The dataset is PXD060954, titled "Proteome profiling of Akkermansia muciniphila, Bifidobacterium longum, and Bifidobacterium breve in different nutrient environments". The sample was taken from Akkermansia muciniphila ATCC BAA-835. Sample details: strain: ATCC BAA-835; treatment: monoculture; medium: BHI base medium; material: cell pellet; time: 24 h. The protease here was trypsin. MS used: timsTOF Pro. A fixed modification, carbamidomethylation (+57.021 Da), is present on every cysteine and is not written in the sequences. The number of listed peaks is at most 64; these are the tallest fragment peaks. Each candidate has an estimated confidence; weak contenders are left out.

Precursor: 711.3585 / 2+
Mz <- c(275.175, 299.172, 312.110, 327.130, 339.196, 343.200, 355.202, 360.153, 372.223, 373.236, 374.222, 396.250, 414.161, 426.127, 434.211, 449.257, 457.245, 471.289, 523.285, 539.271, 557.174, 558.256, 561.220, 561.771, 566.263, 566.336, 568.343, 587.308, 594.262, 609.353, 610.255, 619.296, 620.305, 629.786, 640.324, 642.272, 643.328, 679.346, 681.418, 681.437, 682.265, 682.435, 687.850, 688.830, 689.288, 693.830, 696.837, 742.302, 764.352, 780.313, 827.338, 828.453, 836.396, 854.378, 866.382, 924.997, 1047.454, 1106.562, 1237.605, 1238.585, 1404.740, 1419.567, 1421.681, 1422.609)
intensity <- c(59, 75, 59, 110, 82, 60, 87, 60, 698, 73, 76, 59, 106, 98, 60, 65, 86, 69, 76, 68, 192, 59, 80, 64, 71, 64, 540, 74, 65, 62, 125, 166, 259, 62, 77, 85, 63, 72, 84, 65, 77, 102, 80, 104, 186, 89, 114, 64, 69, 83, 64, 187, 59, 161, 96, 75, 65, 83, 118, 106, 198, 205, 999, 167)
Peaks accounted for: y2 at 275.175, y3-NH3 at 355.202, y3 at 372.223, int(M[Oxidation]LPV) at 457.245, y4 at 471.289, int(MDYM[Oxidation]) at 557.174, a5 at 566.263, y5 at 568.343, b5 at 594.262, y10²⁺ at 619.296, y6 at 681.437, y7 at 828.453, b7 at 854.378, y9 at 1106.562, y10 at 1237.605
Assignment: AIMDYM[Oxidation]LPVPQK
Probability: 98%
Modified residues: oxidation on M6
Precursor mass error: -4.9 ppm
Matched intensity: 33%
Cleavages seen: 8 of 11
Observed mass: 1420.702 Da
Stretches of unproven order: A1-I2, D4-Y5, Q11-K12